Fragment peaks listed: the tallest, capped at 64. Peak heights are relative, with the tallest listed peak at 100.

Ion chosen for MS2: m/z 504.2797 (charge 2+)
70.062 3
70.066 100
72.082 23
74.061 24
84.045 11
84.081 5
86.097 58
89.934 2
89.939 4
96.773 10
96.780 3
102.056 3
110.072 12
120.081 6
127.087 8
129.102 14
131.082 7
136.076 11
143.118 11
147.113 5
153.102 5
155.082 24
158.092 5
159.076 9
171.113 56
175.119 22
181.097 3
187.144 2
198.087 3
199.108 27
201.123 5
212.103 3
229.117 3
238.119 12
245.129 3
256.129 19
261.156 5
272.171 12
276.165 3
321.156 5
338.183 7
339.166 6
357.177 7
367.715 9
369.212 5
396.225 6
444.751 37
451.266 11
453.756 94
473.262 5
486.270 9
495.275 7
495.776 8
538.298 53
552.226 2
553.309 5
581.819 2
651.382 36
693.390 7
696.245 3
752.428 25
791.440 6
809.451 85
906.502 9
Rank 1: TPGTISLYR
ID confidence: 99%
PTMs: none; Molecular formula: C45H74N12O14; Precursor error: +0.1 ppm; Intensity explained: 82%; Bond coverage: 8 of 8; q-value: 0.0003; Neutral mass: 1006.545 Da
Fragment matches: 70.066 imm(P), 74.061 a1, 86.097 imm(L/I), 127.087 int. PG-CO, 131.082 int. GT-CO, 136.076 imm(Y), 155.082 int. PG, 158.092 y1-NH3, 159.076 int. GT, 171.113 a2, 175.119 y1, 181.097 b2-H2O, 199.108 b2, 201.123 int. IS, 238.119 b3-H2O, 256.129 b3, 321.156 y2-NH3, 338.183 y2, 339.166 b4-H2O, 357.177 b4, 367.715 y6-H2O²⁺, 369.212 int. PGTI, 396.225 y7-H2O²⁺, 444.751 y8-H2O²⁺, 451.266 y3, 453.756 y8²⁺, 495.275 prec-H2O²⁺, 495.776 prec-H2O²⁺ M+1, 538.298 y4, 651.382 y5, 752.428 y6, 791.440 y7-H2O, 809.451 y7, 906.502 y8

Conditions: The proteins underwent trypsin digestion. Recorded with HCD fragmentation (instrument: Q Exactive).